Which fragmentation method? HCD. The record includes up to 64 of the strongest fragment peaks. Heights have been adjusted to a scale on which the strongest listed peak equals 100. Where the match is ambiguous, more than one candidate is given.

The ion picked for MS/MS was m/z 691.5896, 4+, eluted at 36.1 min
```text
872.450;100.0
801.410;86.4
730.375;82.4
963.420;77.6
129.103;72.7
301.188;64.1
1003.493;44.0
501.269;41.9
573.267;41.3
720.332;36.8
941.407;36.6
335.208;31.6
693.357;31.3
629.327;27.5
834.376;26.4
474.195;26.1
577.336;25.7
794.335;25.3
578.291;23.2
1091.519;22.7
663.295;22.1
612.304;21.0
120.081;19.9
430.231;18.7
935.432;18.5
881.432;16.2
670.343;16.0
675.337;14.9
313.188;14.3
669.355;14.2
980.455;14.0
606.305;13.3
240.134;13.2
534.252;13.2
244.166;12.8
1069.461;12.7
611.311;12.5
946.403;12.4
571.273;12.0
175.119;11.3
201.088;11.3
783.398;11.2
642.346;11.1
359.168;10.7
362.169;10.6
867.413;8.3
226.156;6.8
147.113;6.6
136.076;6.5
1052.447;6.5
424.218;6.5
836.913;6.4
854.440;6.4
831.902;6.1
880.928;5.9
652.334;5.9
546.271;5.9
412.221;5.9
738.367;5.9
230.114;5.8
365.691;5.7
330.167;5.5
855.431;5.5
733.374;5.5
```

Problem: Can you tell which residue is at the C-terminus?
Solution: Lysine (K).

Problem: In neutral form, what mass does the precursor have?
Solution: A neutral mass of 2762.329 Da follows from (m/z − 1.00728) × 4.

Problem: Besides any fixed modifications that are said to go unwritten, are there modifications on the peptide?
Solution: No modification to report.

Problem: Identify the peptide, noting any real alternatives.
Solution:
1. SDRDVFNEKPSKEEVMAATQAEGPK [0.99]

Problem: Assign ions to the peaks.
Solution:
| m/z | ion |
|---|---|
| 120.081 | imm(F) |
| 129.103 | y(1)-H2O |
| 147.113 | y(1) |
| 201.088 | int. AE |
| 226.156 | y(2)-H2O |
| 230.114 | int. TQ |
| 244.166 | y(2) |
| 301.188 | y(3) |
| 313.188 | int. KPS |
| 359.168 | b(3) |
| 365.691 | y(7)++ |
| 412.221 | y(4)-H2O |
| 430.231 | y(4) |
| 474.195 | b(4) |
| 501.269 | y(5) |
| 571.273 | int. PSKEE |
| 573.267 | b(5) |
| 611.311 | y(6)-H2O |
| 612.304 | y(6)-NH3 |
| 629.327 | y(6) |
| 670.343 | int. PSKEEV |
| 720.332 | b(6) |
| 730.375 | y(7) |
| 783.398 | y(8)-H2O |
| 801.410 | y(8) |
| 834.376 | b(7) |
| 836.913 | y(16)++ |
| 855.431 | y(9)-NH3 |
| 872.450 | y(9) |
| 880.928 | b(15)++ |
| 963.420 | b(8) |
| 1003.493 | y(10) |
| 1091.519 | b(9) |

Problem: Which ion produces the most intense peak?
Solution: It is y(9) at m/z 872.450: the last 9 residues (AATQAEGPK), charge 1+.

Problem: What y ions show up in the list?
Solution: y1, y2, y3, y4, y5, y6, y7, y8, y9, y10 and y16.